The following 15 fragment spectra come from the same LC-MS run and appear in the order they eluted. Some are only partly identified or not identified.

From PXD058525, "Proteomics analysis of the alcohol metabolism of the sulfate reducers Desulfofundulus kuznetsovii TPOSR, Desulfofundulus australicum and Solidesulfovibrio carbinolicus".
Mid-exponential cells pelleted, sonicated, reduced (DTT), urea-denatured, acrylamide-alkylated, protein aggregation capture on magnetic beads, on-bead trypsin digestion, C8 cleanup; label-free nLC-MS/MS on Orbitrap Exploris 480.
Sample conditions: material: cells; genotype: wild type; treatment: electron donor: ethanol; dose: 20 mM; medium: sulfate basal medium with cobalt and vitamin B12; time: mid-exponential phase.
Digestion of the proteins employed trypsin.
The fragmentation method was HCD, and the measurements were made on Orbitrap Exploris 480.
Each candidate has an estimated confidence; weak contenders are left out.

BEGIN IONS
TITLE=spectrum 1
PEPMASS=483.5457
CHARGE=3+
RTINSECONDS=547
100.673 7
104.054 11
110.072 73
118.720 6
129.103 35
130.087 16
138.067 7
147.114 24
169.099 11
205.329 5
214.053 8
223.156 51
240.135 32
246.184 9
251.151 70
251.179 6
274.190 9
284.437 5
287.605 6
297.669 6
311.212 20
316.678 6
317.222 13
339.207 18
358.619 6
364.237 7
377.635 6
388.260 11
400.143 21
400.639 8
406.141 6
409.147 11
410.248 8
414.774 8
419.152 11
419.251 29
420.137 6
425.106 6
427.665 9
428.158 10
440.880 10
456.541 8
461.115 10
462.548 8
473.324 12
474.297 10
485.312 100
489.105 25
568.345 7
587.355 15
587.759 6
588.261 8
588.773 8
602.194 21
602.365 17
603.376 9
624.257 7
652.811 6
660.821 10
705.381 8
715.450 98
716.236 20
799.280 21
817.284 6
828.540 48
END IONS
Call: unknown
Observed mass: 1447.615 Da

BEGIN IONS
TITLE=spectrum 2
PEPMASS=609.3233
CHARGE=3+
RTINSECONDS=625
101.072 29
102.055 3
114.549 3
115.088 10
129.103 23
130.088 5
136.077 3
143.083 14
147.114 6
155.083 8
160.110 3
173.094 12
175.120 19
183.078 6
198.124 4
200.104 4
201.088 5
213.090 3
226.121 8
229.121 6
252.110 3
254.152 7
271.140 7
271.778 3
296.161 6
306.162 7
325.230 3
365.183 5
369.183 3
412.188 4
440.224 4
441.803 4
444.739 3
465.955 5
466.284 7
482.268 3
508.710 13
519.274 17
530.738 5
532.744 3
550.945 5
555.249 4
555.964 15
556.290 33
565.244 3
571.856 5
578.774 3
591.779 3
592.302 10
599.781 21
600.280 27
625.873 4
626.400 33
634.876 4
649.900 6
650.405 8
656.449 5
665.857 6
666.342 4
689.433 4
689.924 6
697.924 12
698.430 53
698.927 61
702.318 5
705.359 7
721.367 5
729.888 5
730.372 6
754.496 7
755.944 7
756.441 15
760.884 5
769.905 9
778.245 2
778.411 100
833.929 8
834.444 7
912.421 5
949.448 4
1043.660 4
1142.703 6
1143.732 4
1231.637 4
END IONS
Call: AAQPQVDDKVAREAAEK - 85%
Modifications: none
Precursor mass error: +8.3 ppm
Share of listed intensity explained: 28%
Source protein: Heat resistance protein YfdX1 (C3Y92_06055, A0A4P6HIE6)
Observed mass: 1824.948 Da
Matched peaks:
imm Q 101.072
imm E 102.055
a2 115.088
y1-18 129.103
y1-17 130.088
b2 143.083
y1 147.114
b3 271.140
int. PQVDD 555.249
y12^2+ 665.857
y13-17^2+ 721.367
y13^2+ 729.888
y14-17^2+ 769.905
y14^2+ 778.411
y15-17^2+ 833.929
y11 1231.637

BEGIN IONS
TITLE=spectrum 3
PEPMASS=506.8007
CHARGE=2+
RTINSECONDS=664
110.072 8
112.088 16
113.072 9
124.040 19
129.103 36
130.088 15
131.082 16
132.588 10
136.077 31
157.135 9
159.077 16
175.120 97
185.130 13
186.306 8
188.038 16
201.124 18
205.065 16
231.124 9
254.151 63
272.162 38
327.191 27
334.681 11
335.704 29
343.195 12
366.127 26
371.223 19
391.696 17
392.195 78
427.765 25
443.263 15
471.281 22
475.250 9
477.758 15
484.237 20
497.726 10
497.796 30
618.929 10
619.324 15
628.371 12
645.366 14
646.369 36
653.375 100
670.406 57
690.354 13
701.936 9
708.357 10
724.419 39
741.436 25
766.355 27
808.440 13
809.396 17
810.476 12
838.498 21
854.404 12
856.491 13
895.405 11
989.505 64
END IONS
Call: ASLAPLRER - 75%
Observed mass: 1011.587 Da
Matched peaks:
imm R-17 112.088
a2 131.082
int. LA-28 157.135
b2 159.077
y1 175.120
int. LA 185.130
int. SL 201.124
b3-18 254.151
b3 272.162
y5-17^2+ 327.191
y5^2+ 335.704
b4 343.195
y6^2+ 371.223
y7^2+ 427.765
y8^2+ 471.281
p-18^2+ 497.796
y5-17 653.375
y5 670.406
y6-17 724.419
y6 741.436

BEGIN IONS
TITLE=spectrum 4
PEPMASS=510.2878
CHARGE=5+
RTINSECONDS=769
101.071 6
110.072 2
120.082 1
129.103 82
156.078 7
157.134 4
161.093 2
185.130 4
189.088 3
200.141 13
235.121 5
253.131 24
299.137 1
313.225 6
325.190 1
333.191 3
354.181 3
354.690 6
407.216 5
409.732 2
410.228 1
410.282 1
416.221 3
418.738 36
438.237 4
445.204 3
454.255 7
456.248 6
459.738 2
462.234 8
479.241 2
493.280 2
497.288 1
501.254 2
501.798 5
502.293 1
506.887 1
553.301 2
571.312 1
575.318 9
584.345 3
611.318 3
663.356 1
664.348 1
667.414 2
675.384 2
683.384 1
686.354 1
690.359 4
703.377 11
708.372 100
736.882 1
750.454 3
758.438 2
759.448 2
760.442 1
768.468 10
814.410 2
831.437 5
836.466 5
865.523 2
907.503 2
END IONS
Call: none found
Observed mass: 2546.403 Da

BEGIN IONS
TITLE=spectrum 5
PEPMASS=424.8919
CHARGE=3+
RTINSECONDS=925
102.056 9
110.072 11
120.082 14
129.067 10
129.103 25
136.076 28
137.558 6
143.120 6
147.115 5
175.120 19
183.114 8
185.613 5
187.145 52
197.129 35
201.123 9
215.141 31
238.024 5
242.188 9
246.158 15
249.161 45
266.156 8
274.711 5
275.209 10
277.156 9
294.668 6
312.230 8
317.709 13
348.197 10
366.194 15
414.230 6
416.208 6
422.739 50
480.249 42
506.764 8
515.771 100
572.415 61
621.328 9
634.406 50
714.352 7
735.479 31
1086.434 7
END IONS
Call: EIADLAEREAR - 99%
Modifications: none
Precursor mass error: +5.4 ppm
Share of listed intensity explained: 38%
Source protein: Sensory/regulatory protein RpfC (C3Y92_00205, A0A4P6HFP0)
Observed mass: 1271.654 Da
Matched peaks:
a1 102.056
y1 175.120
a2 215.141
y2 246.158
y4^2+ 266.156
y6^2+ 366.194
y7-17^2+ 414.230
y7^2+ 422.739
y8^2+ 480.249
y9-18^2+ 506.764
y9^2+ 515.771
y6-17 714.352

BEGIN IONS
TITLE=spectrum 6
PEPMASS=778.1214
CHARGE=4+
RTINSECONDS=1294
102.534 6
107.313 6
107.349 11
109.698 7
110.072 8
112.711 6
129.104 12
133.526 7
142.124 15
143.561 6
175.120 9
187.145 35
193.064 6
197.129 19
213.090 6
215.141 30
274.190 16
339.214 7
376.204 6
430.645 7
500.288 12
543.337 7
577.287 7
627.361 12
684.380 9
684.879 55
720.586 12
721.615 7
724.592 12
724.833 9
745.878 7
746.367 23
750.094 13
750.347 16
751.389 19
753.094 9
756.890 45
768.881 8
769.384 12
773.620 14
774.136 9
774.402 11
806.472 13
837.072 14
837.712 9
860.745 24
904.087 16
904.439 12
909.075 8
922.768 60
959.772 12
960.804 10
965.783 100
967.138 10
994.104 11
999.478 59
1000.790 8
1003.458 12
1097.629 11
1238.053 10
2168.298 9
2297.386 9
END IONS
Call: LTEGEAASDRMSPHDLRDYVDNHPEVR - 90%
Modifications: none
Precursor mass error: +7.9 ppm
Share of listed intensity explained: 50%
Source protein: DNA polymerase III subunit gamma/tau (dnaX, A0A4P6HKX7)
Observed mass: 3108.456 Da
Matched peaks:
imm H 110.072
y1 175.120
a2 187.145
b2-18 197.129
b2 215.141
y2 274.190
y6^2+ 376.204
y4 500.288
y25^4+ 724.592
y6 751.389
y12^2+ 756.890
p-18^4+ 773.620
y21^3+ 837.072
y22^3+ 860.745
y24^3+ 922.768
y25^3+ 965.783
y26^3+ 999.478

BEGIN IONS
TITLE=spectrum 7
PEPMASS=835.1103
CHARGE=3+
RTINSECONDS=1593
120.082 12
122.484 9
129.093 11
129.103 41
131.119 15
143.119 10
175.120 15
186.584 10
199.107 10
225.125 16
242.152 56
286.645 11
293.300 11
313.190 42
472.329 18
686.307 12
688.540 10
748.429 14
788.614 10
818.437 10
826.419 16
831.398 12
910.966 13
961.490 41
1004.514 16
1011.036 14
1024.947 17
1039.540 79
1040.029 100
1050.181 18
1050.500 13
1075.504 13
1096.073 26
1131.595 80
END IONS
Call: IQAIGVTGNGDVKKDDILEAMSTK - 60%
Observed mass: 2502.309 Da
Matched peaks:
y1-18 129.103
b2-17 225.125
b2 242.152
b3 313.190
y17^2+ 910.966
y18^2+ 961.490
b20-17^2+ 1011.036
y20^2+ 1039.540
y21^2+ 1096.073
y22^2+ 1131.595

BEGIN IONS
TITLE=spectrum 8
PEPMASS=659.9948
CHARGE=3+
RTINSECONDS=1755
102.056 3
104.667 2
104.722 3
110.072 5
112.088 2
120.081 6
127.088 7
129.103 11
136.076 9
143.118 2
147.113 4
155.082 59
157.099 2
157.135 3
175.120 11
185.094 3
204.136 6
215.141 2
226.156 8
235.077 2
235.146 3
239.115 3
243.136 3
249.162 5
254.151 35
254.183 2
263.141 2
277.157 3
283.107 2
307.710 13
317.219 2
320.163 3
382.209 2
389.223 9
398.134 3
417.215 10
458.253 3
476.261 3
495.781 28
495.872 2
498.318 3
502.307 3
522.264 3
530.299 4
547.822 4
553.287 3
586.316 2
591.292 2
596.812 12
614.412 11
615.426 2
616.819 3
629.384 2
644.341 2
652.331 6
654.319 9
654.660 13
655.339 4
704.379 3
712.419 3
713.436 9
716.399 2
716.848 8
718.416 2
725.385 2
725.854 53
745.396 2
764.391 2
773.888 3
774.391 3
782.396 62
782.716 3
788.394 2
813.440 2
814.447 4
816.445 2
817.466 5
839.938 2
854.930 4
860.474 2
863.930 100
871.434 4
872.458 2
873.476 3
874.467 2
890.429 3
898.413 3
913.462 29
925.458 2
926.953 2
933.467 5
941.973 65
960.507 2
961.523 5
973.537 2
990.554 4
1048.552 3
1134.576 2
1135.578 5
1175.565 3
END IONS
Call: unidentified
Observed mass: 1976.963 Da
Several fragments fit a peptide of similar m/z: PGVYLEESDNFDVALRR, charge 3, m/z 660.67; its peaks: b2 155.082, y1 175.120, b3 254.151, b4 417.215, b5 530.299, y5 614.412, y8 990.554

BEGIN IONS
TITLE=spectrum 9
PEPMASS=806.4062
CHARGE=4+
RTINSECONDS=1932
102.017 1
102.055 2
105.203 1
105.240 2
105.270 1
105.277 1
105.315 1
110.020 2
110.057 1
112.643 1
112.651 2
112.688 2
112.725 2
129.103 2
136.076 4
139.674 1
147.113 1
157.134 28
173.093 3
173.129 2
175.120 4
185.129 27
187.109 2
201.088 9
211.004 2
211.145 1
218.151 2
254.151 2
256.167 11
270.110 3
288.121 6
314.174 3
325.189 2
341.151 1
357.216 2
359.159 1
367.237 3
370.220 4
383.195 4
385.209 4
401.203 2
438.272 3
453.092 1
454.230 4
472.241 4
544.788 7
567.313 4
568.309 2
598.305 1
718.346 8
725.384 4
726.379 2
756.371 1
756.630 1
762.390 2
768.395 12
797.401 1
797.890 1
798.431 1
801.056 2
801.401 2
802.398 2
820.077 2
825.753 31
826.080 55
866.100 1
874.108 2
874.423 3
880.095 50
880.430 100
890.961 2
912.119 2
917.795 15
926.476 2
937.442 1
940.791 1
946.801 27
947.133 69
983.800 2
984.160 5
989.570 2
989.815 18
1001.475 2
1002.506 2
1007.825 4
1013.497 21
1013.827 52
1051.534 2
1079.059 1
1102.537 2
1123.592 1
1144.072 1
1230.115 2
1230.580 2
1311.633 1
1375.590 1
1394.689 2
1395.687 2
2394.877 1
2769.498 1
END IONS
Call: ALAESIYGDEGALLRIDMSEYGERHTVAR - 90%
Modifications: none
Precursor mass error: +5.6 ppm
Share of listed intensity explained: 76%
Source protein: Clp protease ClpC (C3Y92_06035, A0A4P6HI48)
Observed mass: 3221.596 Da
Matched peaks:
imm E 102.055
imm Y 136.076
a2 157.134
int. AE-28 173.093
y1 175.120
b2 185.129
int. AE 201.088
b3 256.167
int. AES-18 270.110
int. AES 288.121
int. LAE 314.174
a4 357.216
y6^2+ 370.220
b4 385.209
int. LAES 401.203
b5-18 454.230
b5 472.241
y9^2+ 544.788
b6-18 567.313
y12^2+ 718.346
y19^3+ 725.384
y20^3+ 768.395
y22^3+ 825.753
y23^3+ 880.095
y23^3+ iso1 880.430
y24^3+ 917.795
y25^3+ 946.801
y25^3+ iso1 947.133
y26^3+ 989.815
y27^3+ 1013.497
y27^3+ iso1 1013.827
y19-17^2+ 1079.059
b24-18^2+ 1311.633

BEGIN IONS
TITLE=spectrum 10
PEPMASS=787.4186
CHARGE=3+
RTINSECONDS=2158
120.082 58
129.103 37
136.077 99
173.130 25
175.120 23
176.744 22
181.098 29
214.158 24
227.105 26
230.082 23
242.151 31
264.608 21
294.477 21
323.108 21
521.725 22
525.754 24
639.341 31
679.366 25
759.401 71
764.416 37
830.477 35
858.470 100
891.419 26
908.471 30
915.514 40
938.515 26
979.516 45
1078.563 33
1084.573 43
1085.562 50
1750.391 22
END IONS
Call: RFQPVMVPEPTVAQTMM[Oxidation]ILR - 45% / RFQPVMVPEPTVAQTM[Oxidation]MILR - 45%
Source protein: Clp protease ClpC (C3Y92_06035, A0A4P6HI48)
Observed mass: 2359.234 Da
Matched peaks (first sequence):
imm F 120.082
y1 175.120
y5 679.366
b6 759.401
a7 830.477
b7 858.470
y7 908.471
y8-64 915.514
y8 979.516
b9 1084.573

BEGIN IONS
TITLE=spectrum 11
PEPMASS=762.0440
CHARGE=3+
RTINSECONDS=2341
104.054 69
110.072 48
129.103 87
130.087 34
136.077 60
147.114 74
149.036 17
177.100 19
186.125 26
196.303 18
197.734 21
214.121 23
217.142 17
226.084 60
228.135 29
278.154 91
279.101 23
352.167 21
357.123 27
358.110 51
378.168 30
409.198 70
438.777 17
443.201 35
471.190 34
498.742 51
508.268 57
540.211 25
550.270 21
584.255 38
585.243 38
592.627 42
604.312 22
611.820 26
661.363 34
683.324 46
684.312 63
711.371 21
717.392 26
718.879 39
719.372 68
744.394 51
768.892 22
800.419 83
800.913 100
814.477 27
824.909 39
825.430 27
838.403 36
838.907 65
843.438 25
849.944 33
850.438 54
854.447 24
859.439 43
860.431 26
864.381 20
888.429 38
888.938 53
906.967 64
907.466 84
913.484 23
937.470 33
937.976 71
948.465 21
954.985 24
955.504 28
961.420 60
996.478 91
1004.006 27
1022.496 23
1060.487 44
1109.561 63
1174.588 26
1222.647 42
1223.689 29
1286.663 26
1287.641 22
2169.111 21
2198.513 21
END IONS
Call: unknown
Observed mass: 2283.110 Da

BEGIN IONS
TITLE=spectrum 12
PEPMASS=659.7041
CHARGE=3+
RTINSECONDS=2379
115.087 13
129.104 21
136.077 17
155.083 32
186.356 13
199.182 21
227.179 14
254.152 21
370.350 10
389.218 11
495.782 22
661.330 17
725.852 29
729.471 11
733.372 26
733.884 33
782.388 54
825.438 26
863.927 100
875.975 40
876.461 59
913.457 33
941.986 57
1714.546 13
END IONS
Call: unidentified
Observed mass: 1976.090 Da

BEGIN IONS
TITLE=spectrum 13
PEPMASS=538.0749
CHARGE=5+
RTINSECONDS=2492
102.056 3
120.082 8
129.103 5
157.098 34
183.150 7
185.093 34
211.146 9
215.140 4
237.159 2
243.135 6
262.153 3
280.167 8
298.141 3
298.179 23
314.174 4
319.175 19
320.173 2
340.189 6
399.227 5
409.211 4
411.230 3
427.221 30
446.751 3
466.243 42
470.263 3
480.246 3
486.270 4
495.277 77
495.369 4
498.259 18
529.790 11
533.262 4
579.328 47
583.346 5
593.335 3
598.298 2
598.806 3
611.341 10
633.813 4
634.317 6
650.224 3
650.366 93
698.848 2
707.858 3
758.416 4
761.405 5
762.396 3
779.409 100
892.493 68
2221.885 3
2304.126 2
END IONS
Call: unassigned
Observed mass: 2685.338 Da

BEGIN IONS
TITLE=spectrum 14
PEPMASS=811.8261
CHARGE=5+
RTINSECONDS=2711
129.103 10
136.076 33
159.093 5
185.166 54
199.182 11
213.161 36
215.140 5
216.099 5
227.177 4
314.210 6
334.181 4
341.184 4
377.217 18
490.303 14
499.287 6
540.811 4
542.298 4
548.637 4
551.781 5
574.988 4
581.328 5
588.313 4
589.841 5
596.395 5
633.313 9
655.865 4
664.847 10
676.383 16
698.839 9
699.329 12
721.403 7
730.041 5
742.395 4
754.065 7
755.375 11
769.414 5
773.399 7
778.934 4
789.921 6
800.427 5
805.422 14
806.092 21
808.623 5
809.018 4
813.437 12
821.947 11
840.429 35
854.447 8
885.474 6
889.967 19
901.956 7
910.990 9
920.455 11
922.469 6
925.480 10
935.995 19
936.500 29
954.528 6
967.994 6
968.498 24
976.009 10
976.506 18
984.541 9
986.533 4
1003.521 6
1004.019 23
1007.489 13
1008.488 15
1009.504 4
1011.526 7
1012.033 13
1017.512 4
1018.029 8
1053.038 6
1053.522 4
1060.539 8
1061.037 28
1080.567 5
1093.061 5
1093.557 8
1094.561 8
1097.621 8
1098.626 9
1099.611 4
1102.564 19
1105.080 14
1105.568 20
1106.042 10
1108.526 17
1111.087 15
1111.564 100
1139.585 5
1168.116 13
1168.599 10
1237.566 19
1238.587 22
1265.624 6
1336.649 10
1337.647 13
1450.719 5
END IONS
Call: unidentified
Observed mass: 4054.094 Da
Several fragments fit a peptide of similar m/z: VLTNADLEKIVETSDEWITTR, charge 3, m/z 811.76; its peaks: b2 213.161, b3 314.210, y3 377.217, b5 499.287, y6 805.422, b9 984.541, b10 1097.621, y9 1108.526, y10 1237.566

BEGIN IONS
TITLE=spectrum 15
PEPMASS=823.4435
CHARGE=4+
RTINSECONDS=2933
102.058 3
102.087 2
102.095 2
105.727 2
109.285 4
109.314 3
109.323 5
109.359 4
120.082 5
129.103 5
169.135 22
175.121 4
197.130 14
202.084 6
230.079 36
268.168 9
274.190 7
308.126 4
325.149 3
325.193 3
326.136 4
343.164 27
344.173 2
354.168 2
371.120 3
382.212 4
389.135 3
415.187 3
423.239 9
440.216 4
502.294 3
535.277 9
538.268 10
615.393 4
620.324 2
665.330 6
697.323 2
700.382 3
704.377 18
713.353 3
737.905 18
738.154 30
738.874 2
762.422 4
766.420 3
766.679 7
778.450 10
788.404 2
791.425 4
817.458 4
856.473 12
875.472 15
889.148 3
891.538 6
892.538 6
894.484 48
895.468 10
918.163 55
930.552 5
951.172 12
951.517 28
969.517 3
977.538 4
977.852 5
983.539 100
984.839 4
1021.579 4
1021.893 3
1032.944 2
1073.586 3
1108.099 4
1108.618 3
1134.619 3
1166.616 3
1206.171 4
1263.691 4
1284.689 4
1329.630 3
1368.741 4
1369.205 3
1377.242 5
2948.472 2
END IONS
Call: NDLPVAGGPVSPILQLHREIDRLFDDTFR - 90%
Modifications: none
Precursor mass error: +7.3 ppm
Share of listed intensity explained: 65%
Source protein: Hsp20/alpha crystallin family protein (C3Y92_06030, A0A4V0YQM5)
Observed mass: 3289.745 Da
Matched peaks:
imm F 120.082
int. PV-28 169.135
y1 175.121
int. PV 197.130
a2 202.084
b2 230.079
int. PVA 268.168
b3-18 325.149
b3-17 326.136
b3 343.164
int. PVAGG 382.212
y3 423.239
b4 440.216
y8^2+ 535.277
y4 538.268
y26^4+ 737.905
y26^4+ iso1 738.154
y21^3+ 856.473
y22^3+ 875.472
y23^3+ 894.484
y24^3+ 918.163
y25^3+ 951.172
y26^3+ 983.539
b25-17^2+ 1368.741
b25^2+ 1377.242